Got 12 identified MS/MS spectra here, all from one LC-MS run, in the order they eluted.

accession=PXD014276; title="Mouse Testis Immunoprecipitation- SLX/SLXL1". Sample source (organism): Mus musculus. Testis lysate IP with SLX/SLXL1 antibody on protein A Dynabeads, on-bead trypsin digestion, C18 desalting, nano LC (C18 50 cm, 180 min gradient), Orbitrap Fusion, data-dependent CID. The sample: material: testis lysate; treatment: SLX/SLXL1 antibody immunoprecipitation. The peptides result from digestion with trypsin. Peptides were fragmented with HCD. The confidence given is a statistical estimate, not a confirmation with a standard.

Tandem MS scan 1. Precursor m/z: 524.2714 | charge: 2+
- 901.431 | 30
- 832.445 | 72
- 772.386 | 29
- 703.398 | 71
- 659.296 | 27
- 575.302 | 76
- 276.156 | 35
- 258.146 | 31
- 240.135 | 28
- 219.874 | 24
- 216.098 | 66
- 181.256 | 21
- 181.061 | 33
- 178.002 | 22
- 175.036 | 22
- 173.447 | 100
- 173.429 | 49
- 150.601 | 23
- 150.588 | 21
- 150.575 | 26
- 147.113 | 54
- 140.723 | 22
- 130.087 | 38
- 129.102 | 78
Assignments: y1 +K = 147.113, y2 +E = 276.156, y5 +GEL = 575.302, y6 +K = 703.398, y7 +E = 832.445, b2 +SQ = 216.098, b6 = 659.296, b7 +L = 772.386, b8 +E = 901.431, y1-H2O = 129.102, y1-NH3 = 130.087, y2-H2O = 258.146
Interpretation: SQEKGELEK
How sure: almost certain, 99%
Alternative assignments: none close
Mass error: +3.7 ppm | Explained intensity: 61% | Backbone bonds with an ion: 6 of 8

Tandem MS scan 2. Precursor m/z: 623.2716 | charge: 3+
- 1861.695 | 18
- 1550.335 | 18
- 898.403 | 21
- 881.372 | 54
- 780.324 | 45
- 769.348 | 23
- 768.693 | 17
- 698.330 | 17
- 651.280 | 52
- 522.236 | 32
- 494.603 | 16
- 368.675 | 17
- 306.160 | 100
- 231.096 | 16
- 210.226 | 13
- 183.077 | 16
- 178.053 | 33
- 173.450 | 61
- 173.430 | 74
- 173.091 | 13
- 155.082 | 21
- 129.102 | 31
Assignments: y2 +MR = 306.160, y4 +TD = 522.236, y5 +E = 651.280, y6 +E = 780.324, y7 +T = 881.372, b2-H2O = 183.077, b8-H2O = 769.348, b9-H2O = 898.403, a2 = 173.091
Interpretation: EADGTKGQEATEETDMR
How sure: highly likely, 90%
Alternative assignments: none close
Mass error: +1.5 ppm | Explained intensity: 50% | Backbone bonds with an ion: 5 of 16

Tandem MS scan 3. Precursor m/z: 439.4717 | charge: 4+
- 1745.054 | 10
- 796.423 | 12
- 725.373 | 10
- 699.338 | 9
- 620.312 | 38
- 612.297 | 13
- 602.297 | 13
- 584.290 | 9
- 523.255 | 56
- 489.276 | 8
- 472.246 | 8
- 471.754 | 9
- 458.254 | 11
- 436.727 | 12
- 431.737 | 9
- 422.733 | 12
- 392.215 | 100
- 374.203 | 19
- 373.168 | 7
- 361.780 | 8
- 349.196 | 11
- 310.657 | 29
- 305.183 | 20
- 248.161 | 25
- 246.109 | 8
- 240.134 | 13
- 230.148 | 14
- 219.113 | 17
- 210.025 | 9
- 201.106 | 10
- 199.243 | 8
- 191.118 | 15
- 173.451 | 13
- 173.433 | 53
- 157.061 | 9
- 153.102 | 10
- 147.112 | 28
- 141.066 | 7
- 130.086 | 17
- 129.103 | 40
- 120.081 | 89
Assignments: y1 +K = 147.112, y2 +T = 248.161, y3 +G = 305.183, y4 +S = 392.215, y5 +M = 523.255, y6 +P = 620.312, y6(2+) = 310.657, y1-H2O = 129.103, y1-NH3 = 130.086, y4-H2O = 374.203, y6-H2O = 602.297, b2-H2O = 240.134, b5-H2O = 612.297, b7-H2O(2+) = 436.727, b8-H2O(2+) = 472.246, a2 = 230.148, int FA-CO = 191.118, int FA = 219.113, int ASS = 246.109, imm F = 120.081
Interpretation: EKKEDIFASSPMSGTK
How sure: highly likely, 90%
Alternative assignments: none close
Mass error: +1.2 ppm | Explained intensity: 70% | Backbone bonds with an ion: 6 of 15

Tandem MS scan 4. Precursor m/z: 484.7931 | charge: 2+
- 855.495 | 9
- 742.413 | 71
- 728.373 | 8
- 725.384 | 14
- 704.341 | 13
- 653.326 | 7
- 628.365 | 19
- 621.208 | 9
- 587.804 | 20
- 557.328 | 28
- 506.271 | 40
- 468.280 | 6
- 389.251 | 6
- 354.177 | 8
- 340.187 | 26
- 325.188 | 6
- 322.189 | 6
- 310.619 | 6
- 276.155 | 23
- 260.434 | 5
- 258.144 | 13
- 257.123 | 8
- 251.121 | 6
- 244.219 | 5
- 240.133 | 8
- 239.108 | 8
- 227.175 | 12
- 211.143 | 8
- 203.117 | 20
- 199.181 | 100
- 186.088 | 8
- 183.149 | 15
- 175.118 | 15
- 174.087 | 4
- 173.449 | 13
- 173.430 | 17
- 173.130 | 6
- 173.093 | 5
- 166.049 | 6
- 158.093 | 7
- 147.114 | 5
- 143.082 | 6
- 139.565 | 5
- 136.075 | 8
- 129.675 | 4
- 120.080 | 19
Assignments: y1 +K = 147.114, y2 +E = 276.155, y5 +API = 557.328, y6 +A = 628.365, y7 +N = 742.413, y8 +I = 855.495, b2 +LI = 227.175, y2-H2O = 258.144, y4-H2O = 468.280, y7-NH3 = 725.384, a2 = 199.181, int AA = 143.082, int NA-CO = 158.093, int PI-CO = 183.149, int NA = 186.088, int PI = 211.143, int AAP = 240.133, int NAA = 257.123, int PIE = 340.187, int NAAP = 354.177
Interpretation: LINAAPIEK
How sure: almost certain, 99%
Alternative assignments: none close
Mass error: +1.5 ppm | Explained intensity: 60% | Backbone bonds with an ion: 6 of 8

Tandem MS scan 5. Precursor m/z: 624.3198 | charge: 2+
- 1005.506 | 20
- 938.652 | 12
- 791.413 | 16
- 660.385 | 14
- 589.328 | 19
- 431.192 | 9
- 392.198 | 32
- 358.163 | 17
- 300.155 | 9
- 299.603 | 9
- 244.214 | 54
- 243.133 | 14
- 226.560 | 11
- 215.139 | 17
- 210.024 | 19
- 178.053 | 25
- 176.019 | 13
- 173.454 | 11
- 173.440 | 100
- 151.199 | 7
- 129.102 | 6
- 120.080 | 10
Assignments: y6 = 589.328, y8 +MA = 791.413, y10 +DV = 1005.506, b2 +IE = 243.133, b3 +D = 358.163, y1-H2O = 129.102, a2 = 215.139
Interpretation: IEDVMAGLSANK
How sure: highly likely, 90%
Alternative assignments: none close
Mass error: +1.8 ppm | Explained intensity: 24% | Backbone bonds with an ion: 4 of 11

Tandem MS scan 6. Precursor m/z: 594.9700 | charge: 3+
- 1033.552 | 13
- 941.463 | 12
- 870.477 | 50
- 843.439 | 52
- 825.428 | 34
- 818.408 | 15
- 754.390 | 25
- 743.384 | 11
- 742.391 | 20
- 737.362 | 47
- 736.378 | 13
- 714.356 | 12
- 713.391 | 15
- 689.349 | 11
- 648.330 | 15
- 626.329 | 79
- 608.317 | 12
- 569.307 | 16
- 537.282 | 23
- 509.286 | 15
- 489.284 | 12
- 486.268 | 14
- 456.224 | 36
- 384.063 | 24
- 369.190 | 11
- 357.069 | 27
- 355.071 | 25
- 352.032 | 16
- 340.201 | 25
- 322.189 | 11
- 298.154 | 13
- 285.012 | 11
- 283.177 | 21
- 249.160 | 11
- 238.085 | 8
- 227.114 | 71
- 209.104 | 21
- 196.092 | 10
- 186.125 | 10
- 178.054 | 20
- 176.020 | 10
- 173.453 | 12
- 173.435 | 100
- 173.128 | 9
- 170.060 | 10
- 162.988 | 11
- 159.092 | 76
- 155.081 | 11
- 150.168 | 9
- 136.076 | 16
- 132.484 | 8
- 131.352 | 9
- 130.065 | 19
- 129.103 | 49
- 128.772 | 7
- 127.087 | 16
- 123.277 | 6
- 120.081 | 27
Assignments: y2 +HA = 227.114, y3 +A = 298.154, y4 +A = 369.190, y5 +S = 456.224, y6 +L = 569.307, y7 +G = 626.329, y8 +Q = 754.390, b2 +GP = 155.081, b4 +GK = 340.201, b8 = 742.391, b9 +T = 843.439, b15(2+) = 743.384, y2-H2O = 209.104, y7-H2O = 608.317, y8-H2O = 736.378, y8-NH3 = 737.362, b4-H2O = 322.189, b9-H2O = 825.428, a2 = 127.087, int GK = 186.125, int PGK = 283.177, imm F = 120.081, imm W = 159.092
Interpretation: GPGKPGTFTWQGLSAAHA
How sure: almost certain, 99%
Alternative assignments: none close
Mass error: +1.8 ppm | Explained intensity: 51% | Backbone bonds with an ion: 11 of 17

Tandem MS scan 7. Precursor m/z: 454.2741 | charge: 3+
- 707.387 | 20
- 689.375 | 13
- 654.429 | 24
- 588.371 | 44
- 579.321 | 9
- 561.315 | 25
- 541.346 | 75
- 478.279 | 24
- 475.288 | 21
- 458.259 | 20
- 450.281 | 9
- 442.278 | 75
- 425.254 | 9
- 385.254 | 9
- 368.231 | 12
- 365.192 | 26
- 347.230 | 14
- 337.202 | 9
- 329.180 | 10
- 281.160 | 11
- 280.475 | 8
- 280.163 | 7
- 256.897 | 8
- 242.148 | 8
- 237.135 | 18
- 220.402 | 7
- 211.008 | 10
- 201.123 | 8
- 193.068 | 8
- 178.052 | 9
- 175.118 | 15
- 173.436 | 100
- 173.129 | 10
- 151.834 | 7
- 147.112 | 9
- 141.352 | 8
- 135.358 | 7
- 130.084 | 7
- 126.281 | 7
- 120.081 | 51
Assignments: y1 +R = 175.118, y3 +PL = 385.254, y4 +G = 442.278, y5 +V = 541.346, y6 +L = 654.429, b2 +HV = 237.135, b4 +GA = 365.192, b5 +L = 478.279, b6 +T = 579.321, b7 +Q = 707.387, y3-NH3 = 368.231, y4-NH3 = 425.254, b6-H2O = 561.315, b6-H2O(2+) = 281.160, b7-H2O = 689.375, a5 = 450.281, int QL = 242.148
Interpretation: HVGALTQLVGPLR
How sure: almost certain, 99%
Alternative assignments: none close
Mass error: +1.3 ppm | Explained intensity: 50% | Backbone bonds with an ion: 9 of 12

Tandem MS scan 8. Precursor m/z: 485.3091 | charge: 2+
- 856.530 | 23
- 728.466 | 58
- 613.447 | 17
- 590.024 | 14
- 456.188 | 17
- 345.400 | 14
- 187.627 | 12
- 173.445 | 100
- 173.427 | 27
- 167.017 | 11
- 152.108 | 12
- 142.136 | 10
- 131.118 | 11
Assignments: y5 = 613.447, y6 +D = 728.466, y7 +Q = 856.530
Interpretation: LQDVLLLR
How sure: highly likely, 90%
Alternative assignments: none close
Mass error: +1.8 ppm | Explained intensity: 30% | Backbone bonds with an ion: 3 of 7

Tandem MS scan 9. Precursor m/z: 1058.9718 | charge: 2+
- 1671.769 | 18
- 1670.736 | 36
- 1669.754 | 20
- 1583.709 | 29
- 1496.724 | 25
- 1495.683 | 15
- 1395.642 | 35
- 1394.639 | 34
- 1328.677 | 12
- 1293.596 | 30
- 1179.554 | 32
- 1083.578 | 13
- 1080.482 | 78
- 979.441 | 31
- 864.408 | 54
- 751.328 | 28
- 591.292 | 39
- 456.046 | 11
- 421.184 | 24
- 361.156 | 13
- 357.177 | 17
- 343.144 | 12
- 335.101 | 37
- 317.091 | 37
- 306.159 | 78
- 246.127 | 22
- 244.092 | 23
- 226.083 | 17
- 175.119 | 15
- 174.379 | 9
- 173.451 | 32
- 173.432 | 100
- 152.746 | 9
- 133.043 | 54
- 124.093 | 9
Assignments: y1 +R = 175.119, y2 +M = 306.159, y3 +D = 421.184, y5 +GL = 591.292, y6 +C(cam) = 751.328, y7 +L = 864.408, y8 +D = 979.441, y9 +T = 1080.482, y10 +V = 1179.554, y11 +N = 1293.596, y12 +T = 1394.639, y13 +T = 1495.683, y15 +SS = 1669.754, b3 +SSC(cam) = 335.101, b3-H2O = 317.091, int SC(cam)I-H2O = 343.144, int SC(cam)I = 361.156, imm C(cam) = 133.043, y12+i = 1395.642
Interpretation: SSC(cam)ISSTTNVTDLC(cam)GLDMR
How sure: almost certain, 99%
Alternative assignments: none close
Mass error: +2.6 ppm | Explained intensity: 64% | Backbone bonds with an ion: 14 of 18

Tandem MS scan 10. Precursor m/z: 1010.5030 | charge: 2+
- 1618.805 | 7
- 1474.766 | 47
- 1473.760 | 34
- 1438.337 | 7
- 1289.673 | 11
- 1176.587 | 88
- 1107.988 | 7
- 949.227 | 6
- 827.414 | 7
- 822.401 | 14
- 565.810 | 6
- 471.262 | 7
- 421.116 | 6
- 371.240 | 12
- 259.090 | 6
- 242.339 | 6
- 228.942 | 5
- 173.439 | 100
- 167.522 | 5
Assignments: y3 +PVR = 371.240, y7 = 822.401, y11 = 1176.587, y12 +L = 1289.673, y14 +PS = 1473.760, y14+i = 1474.766
Interpretation: LGMTGSPSLPSAVAC(cam)GYPVR
How sure: highly likely, 90%
Alternative assignments: none close
Mass error: -0.2 ppm | Explained intensity: 54% | Backbone bonds with an ion: 5 of 19

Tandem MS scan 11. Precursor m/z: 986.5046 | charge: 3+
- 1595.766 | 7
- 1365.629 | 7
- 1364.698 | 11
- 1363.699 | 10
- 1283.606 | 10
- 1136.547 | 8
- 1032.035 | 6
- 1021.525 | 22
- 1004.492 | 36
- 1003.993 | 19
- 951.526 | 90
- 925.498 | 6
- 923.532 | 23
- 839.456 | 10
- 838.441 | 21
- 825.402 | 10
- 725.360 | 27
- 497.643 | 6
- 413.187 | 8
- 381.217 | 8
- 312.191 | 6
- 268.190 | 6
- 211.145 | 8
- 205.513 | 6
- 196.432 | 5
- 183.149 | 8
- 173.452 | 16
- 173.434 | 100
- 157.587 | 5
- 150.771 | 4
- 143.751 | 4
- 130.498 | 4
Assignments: y3 +YAK = 381.217, y7 = 825.402, y9 +PV = 1021.525, y10 +D = 1136.547, y11 +F = 1283.606, y18(2+) = 1003.993, b7 = 725.360, b8 +L = 838.441, b9 +L = 951.526, b13 = 1363.699, y9-NH3 = 1004.492, a9 = 923.532, int LP-CO = 183.149, int LP = 211.145, int PLT = 312.191, int PPMS = 413.187, b13+i = 1364.698
Interpretation: DRPAAVDLLPPMSPLTFDPVSEEVYAK
How sure: highly likely, 90%
Alternative assignments: none close
Mass error: +0.9 ppm | Explained intensity: 63% | Backbone bonds with an ion: 9 of 26

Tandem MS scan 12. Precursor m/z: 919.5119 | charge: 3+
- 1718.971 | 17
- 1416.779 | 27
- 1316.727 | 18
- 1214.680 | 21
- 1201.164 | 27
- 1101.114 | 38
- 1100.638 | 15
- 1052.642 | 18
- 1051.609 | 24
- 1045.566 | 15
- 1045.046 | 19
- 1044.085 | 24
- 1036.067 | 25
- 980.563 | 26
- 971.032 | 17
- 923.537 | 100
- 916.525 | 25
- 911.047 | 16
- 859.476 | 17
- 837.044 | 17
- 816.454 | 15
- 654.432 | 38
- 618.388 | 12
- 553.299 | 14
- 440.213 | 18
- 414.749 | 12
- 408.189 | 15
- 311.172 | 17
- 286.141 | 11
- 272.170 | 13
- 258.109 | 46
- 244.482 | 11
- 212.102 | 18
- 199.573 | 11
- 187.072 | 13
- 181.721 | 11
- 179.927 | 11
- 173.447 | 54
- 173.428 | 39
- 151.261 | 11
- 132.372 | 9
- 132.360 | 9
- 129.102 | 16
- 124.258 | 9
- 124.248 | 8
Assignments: y2 +PR = 272.170, y6 = 654.432, y9 +PGD = 923.537, y10 +K = 1051.609, y11 +Y = 1214.680, y13 +TT = 1416.779, y16(2+) +STI = 859.476, y19(2+) +QQL = 1044.085, y20(2+) +L = 1100.638, b2 +EG = 187.072, b3 +A = 258.109, y18-H2O(2+) = 971.032, int GDL = 286.141, int PGDLG = 440.213, int PGDLGL = 553.299
Interpretation: EGAVSLLQQLSTITTYKPGDLGLVPR
How sure: highly likely, 90%
Alternative assignments: none close
Mass error: +0.7 ppm | Explained intensity: 42% | Backbone bonds with an ion: 11 of 25